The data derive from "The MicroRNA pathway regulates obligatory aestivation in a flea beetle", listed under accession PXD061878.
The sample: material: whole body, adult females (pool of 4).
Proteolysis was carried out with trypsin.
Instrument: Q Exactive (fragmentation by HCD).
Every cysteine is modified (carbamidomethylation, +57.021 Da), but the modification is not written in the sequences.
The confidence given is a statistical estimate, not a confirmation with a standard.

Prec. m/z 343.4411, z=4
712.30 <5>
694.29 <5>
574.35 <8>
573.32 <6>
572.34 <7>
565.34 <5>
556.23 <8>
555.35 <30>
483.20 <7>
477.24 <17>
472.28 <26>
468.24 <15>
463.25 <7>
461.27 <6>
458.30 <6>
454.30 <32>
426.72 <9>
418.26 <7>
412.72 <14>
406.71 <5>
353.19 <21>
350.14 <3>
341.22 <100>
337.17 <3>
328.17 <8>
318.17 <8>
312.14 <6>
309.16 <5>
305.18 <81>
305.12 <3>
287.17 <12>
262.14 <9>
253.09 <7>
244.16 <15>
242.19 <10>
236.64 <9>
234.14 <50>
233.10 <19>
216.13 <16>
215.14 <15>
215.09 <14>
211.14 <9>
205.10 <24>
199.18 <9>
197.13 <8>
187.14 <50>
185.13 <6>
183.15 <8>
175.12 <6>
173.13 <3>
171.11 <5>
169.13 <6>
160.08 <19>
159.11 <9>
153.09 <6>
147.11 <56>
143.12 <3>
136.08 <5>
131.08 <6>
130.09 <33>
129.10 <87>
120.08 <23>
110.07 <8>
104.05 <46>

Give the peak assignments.
147.11 is y(1) +K | 234.14 is y(2) +S | 305.18 is y(3) +A | 153.09 is y(3)^2 | 418.26 is y(4) +I | 242.19 is b(2) +LK | 353.19 is b(6)^2 | 426.72 is b(7)^2 +F | 477.24 is b(8)^2 +T | 129.10 is y(1)-18 | 130.09 is y(1)-17 | 216.13 is y(2)-18 | 287.17 is y(3)-18 | 468.24 is b(8)-18^2 | 350.14 is internal PHD | 110.07 is immonium H | 120.08 is immonium F

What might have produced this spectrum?
  LKNPHDFTIASK (0.99)